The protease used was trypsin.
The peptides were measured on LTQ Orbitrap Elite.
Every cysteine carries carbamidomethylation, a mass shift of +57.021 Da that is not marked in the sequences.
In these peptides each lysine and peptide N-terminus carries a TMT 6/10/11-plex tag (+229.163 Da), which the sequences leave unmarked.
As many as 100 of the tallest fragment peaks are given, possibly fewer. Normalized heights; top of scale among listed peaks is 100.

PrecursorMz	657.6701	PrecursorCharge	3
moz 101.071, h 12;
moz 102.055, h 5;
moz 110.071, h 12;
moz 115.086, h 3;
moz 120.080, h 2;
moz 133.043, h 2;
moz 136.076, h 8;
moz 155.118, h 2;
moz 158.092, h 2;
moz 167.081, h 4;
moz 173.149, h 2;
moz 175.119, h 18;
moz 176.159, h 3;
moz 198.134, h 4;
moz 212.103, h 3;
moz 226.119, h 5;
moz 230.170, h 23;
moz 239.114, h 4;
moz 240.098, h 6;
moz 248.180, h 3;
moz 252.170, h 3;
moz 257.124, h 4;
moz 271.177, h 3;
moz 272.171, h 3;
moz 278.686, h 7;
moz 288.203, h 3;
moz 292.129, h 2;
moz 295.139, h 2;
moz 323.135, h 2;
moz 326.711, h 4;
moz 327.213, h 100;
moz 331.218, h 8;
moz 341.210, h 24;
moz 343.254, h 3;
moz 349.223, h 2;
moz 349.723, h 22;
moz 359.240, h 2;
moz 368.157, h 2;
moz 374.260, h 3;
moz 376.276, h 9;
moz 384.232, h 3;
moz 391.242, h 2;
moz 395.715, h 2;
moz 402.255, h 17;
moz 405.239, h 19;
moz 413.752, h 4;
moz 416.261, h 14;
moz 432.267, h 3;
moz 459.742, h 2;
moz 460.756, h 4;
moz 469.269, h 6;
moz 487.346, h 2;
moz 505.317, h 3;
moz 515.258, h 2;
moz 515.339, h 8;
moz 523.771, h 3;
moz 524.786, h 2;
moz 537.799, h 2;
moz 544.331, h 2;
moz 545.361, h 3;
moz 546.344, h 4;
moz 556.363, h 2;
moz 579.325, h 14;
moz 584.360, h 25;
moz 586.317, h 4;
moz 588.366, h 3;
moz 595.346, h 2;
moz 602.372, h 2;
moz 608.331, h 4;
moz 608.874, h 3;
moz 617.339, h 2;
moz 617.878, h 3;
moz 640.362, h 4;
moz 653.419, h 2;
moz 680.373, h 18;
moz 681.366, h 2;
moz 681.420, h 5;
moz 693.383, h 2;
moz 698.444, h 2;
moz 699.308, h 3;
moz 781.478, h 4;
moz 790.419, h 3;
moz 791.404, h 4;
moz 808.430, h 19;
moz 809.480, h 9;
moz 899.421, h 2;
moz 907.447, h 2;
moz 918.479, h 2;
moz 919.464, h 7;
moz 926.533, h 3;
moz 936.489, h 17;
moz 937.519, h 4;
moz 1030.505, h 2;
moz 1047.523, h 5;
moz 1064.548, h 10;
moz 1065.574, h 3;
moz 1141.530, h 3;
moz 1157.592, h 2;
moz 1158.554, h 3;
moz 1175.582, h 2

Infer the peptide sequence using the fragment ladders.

Neutral precursor mass: 1969.988 Da, from m/z 657.6701 at charge 3+.

y ladder (C-terminus first), start = water + proton (19.018):
y1 175.119: +156.101 = R
y2 288.203: +113.084 = L/I
y3 359.240: +71.037 = A
y4 416.261: +57.021 = G
y5 579.325: +163.064 = Y
y6 680.373: +101.048 = T
y7 808.430: +128.057 = Q
y8 936.489: +128.059 = Q
y9 1064.548: +128.059 = Q
From the final y ion to the full peptide (MH+): 906.45 = a stretch that the mass alone does not identify

b series read N-terminus first; origin at a proton (1.007):
b1 331.218: +330.211 = T with the terminal +229.16
b2 402.255: +71.037 = A
b3 515.339: +113.084 = L/I
b ion 907.447: +392.108 = a stretch that the mass alone does not identify

Sequence with mass gaps: TAL[gap 392.108]QQQTYGALR. L is written for L/I.

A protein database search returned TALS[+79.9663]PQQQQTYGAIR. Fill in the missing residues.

392.108: S[+79.9663]PQ, 392.110 by calculation
Its calculated mass is 1969.983 Da, and the precursor gives 1969.988.

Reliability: firm
Peak labels: y1 175.119; y2 288.203; y3 359.240; y4 416.261; y5 579.325; y6 680.373; y7 808.430; y8 936.489; y9 1064.548; b1 331.218; b2 402.255; b3 515.339; b6 907.447; y1-17 158.092; y2-17 271.177; y7-18 790.419; y7-17 791.404; y7-18^2+ 395.715; y8-18 918.479; y8-17 919.464; y8-18^2+ 459.742; y9-17 1047.523; y9-18^2+ 523.771; y10-17 1175.582; b4-98 584.360; a2 374.260; a3 487.346; internal YGA 292.129; Q immonium 101.071; Y immonium 136.076; whole tag 230.170